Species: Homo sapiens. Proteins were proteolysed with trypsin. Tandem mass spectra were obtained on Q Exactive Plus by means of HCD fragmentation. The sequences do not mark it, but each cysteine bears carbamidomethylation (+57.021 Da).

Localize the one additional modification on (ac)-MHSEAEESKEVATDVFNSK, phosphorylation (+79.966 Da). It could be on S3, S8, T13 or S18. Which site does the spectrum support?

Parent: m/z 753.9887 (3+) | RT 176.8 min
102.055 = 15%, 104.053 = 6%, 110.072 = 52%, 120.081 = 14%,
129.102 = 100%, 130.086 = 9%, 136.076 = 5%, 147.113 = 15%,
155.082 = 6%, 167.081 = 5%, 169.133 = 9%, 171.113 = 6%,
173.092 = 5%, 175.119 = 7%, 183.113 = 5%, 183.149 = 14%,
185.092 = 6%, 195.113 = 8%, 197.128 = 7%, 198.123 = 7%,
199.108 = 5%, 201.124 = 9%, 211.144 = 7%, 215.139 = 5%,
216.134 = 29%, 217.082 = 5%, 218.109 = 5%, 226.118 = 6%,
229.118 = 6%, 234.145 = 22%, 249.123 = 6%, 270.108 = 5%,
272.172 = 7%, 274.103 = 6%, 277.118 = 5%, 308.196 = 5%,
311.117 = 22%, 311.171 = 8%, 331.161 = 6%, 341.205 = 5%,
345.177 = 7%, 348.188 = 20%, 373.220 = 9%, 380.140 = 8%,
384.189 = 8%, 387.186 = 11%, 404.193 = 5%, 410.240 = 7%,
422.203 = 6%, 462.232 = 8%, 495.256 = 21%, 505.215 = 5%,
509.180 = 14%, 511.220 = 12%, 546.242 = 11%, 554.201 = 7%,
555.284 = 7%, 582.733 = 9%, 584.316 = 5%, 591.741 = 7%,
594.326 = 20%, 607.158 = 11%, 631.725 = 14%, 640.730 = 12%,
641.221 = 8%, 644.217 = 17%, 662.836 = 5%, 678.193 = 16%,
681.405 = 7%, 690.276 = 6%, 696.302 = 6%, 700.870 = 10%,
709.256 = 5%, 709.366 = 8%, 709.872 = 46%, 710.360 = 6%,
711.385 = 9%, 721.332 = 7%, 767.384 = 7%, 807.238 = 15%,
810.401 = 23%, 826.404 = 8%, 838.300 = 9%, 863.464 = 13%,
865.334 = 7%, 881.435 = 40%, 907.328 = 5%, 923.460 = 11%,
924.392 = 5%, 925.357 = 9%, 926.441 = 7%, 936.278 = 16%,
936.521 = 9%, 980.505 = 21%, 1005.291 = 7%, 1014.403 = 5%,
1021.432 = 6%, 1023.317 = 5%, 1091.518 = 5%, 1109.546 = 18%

The site is S3, and the peptide is written (ac)-MHS(ph)EAEESKEVATDVFNSK. Judged by b(5) at 678.193, b(6) at 807.238 and b(7) at 936.278, the fit is to S3 and not to S8. Putting the modification on S3 matches y(7) at 810.401, y(8) at 881.435 and y(9) at 980.505; putting it on T13 does not. A modification at S3 accounts for y(2) at 234.145, y(7) at 810.401 and y(8) at 881.435, whereas one at S18 does not.

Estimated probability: 99%
Peaks accounted for: 102.055 E immonium | 104.053 M immonium | 110.072 H immonium | 120.081 F immonium | 129.102 y(1)-H2O | 130.086 y(1)-NH3 | 147.113 y(1) | 155.082 internal AT-H2O | 171.113 internal VA | 173.092 internal AT | 201.124 internal EV-CO | 216.134 y(2)-H2O | 217.082 internal ES | 229.118 internal EV | 234.145 y(2) | 311.117 b(2) | 331.161 y(3)-NH3 | 345.177 internal ESK | 348.188 y(3) | 380.140 b(3)-H3PO4 | 387.186 internal VATD | 495.256 y(4) | 509.180 b(4)-H3PO4 | 591.741 b(10)-H3PO4++ | 594.326 y(5) | 607.158 b(4) | 631.725 b(10)-H2O++ | 640.730 b(10)++ | 662.836 y(12)++ | 678.193 b(5) | 696.302 y(18)+++ | 709.256 b(6)-H3PO4 | 721.332 precursor-H3PO4+++ | 807.238 b(6) | 810.401 y(7) | 838.300 b(7)-H3PO4 | 881.435 y(8) | 926.441 y(17)-H3PO4++ | 936.278 b(7) | 980.505 y(9) | 1023.317 b(8) | 1109.546 y(10)